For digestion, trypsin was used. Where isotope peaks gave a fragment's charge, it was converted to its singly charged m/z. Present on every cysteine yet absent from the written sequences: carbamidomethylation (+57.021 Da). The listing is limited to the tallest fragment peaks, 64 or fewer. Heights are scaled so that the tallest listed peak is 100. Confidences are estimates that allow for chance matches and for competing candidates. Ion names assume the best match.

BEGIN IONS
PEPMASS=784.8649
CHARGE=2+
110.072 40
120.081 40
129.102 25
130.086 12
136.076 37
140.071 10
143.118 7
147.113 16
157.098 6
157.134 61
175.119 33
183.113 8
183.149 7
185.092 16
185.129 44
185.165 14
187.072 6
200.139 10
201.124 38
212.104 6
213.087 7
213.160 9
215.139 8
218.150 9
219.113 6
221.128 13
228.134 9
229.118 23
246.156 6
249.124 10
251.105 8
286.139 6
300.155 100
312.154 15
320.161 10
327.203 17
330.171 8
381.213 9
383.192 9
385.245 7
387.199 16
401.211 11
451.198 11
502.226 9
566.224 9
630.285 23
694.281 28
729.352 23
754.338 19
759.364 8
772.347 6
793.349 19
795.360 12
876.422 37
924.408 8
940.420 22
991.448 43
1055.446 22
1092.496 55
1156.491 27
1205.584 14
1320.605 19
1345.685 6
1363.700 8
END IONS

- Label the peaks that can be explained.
  300.155 -> b_3, 157.134 -> a_2, 1092.496 -> y_9-CH4SO, 185.129 -> b_2, 991.448 -> y_8-CH4SO, 120.081 -> imm F, 876.422 -> y_7-CH4SO, 175.119 -> y_1, 694.281 -> y_5, 1156.491 -> y_9, 630.285 -> y_5-CH4SO, 729.352 -> y_6-CH4SO, 1055.446 -> y_8, 940.420 -> y_7, 1320.605 -> y_11-CH4SO, 793.349 -> y_6, 387.199 -> y_3-CH4SO, 1205.584 -> y_10-CH4SO, 451.198 -> y_3, 566.224 -> y_4, 502.226 -> y_4-CH4SO

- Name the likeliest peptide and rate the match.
  ALDLTDFVQDM[Oxidation]ER (confidence 99%)

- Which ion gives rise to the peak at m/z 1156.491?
  Assignment for m/z 1156.491: y_9, i.e. the last 9 residues (TDFVQDMER), charge 1+.